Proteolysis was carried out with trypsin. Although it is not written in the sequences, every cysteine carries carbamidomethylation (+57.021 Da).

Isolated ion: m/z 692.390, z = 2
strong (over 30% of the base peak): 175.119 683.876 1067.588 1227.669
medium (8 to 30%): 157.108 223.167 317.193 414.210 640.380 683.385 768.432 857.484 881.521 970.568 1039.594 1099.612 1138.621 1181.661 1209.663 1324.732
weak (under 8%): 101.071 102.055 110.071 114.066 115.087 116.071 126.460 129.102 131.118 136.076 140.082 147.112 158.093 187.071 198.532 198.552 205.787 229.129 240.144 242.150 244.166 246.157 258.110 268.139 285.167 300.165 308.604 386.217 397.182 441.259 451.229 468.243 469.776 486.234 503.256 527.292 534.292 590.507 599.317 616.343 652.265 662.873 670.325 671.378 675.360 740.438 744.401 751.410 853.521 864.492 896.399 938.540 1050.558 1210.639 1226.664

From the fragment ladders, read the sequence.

Given a precursor m/z of 692.390 and a charge of 2+, the neutral mass equals 1382.765 Da.

y ladder as read from the C-terminus, with water plus a proton (19.018) as the base:
y1 175.119: +156.101 = R
y2 246.157: +71.038 = A
y3 317.193: +71.036 = A
y? 503.256: +186.063 = perhaps W, or A + D, or E + G (order unknown)
y? 616.343: +113.087 = L/I
y? 744.401: +128.058 = Q
y? 857.484: +113.083 = L/I
y? 970.568: +113.084 = L/I
y? 1099.612: +129.044 = E
y? 1227.669: +128.057 = Q
MH+ - last y ion: 156.10 = R

Series: b; read from: N-terminus; start: a proton (1.007):
b2 285.167: +284.160 = perhaps Q + R (order unknown)
b3 414.210: +129.043 = E
b4 527.292: +113.082 = L/I
b5 640.380: +113.088 = L/I
b6 768.432: +128.052 = Q
b7 881.521: +113.089 = L/I
b8 938.540: +57.019 = G
b9 1067.588: +129.048 = E
b10 1138.621: +71.033 = A
b11 1209.663: +71.042 = A
Between the last b ion and the whole peptide (MH+ - H2O): 156.10 = R

The spectrum matches RQELLQLGEAAR, whose calculated mass is 1382.763 Da. Note that the steps do not separate L from I.

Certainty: very strong, 99%
Labelled peaks:
175.119,y1 +R
246.157,y2 +A
317.193,y3 +A
503.256,y5 +GE
616.343,y6 +L
744.401,y7 +Q
857.484,y8 +L
970.568,y9 +L
1099.612,y10 +E
1227.669,y11 +Q
285.167,b2 +RQ
414.210,b3 +E
527.292,b4 +L
640.380,b5 +L
768.432,b6 +Q
881.521,b7 +L
441.259,b7++
938.540,b8 +G
469.776,b8++
1067.588,b9 +E
534.292,b9++
1138.621,b10 +A
1209.663,b11 +A
157.108,y1-H2O
158.093,y1-NH3
229.129,y2-NH3
300.165,y3-NH3
486.234,y5-NH3
599.317,y6-NH3
1210.639,y11-NH3
268.139,b2-NH3
397.182,b3-NH3
751.410,b6-NH3
864.492,b7-NH3
1050.558,b9-NH3
386.217,a3
740.438,a6
853.521,a7
1039.594,a9
1181.661,a11
683.385,precursor-H2O++
683.876,precursor-NH3++
187.071,internal GE
242.150,internal LQ
258.110,internal QE
101.071,imm(Q)
102.055,imm(E)